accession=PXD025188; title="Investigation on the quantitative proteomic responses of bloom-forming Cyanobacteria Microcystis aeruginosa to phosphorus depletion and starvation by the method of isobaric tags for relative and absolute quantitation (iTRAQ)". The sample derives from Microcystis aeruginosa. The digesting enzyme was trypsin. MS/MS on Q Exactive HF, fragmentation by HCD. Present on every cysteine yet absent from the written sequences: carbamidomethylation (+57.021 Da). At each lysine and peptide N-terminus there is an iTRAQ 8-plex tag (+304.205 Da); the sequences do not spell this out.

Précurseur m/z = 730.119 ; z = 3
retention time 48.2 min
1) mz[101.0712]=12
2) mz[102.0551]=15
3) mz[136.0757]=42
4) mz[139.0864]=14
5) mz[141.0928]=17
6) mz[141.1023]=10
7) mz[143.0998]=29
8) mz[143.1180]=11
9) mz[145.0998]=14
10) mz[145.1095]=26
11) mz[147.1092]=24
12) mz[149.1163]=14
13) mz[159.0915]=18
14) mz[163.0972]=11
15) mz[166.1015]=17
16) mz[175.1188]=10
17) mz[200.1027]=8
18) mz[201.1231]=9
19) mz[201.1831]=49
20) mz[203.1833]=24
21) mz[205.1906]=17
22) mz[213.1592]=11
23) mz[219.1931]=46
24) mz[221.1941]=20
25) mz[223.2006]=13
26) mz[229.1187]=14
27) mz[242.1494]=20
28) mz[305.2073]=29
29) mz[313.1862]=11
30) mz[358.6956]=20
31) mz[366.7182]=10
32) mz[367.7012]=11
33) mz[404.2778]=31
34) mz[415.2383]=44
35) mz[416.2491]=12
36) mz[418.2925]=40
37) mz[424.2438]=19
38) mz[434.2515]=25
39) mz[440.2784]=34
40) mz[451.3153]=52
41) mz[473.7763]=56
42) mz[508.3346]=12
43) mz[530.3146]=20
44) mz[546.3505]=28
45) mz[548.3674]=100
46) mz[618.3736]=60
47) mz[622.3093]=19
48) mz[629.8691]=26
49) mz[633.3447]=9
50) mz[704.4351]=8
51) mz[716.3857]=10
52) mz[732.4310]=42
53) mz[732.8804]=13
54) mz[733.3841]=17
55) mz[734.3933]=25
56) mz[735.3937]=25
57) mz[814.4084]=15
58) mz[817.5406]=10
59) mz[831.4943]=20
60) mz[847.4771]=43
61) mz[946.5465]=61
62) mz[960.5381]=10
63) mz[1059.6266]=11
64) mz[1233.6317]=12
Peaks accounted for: y1 (451.3153); y2 (548.3674); y5 (817.5406); b1 (434.2515); b3 (633.3447); b4 (734.3933); b5 (847.4771); b6 (946.5465); b7 (1059.6266); b4-H2O (716.3857); internal-ALG (242.1494); internal-LQA (313.1862); Imm-Q (101.0712); Imm-E (102.0551)
Candidate peptides: {"EQATIVLQALGLVPK": "99%"}
Modifications: only the fixed ones
Chemical formula: C86[13C]14H174N24[15N]2O27
Explained intensity: 27%
Backbone bonds with an ion: 9 of 14
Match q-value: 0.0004
Protein match: DUF541 domain-containing protein (MAE_62150, B0JL38)
Location: 171-185
Protein's organism: Microcystis aeruginosa
Stretches of unproven order: Q2-A3, Q8-L10, G11-V13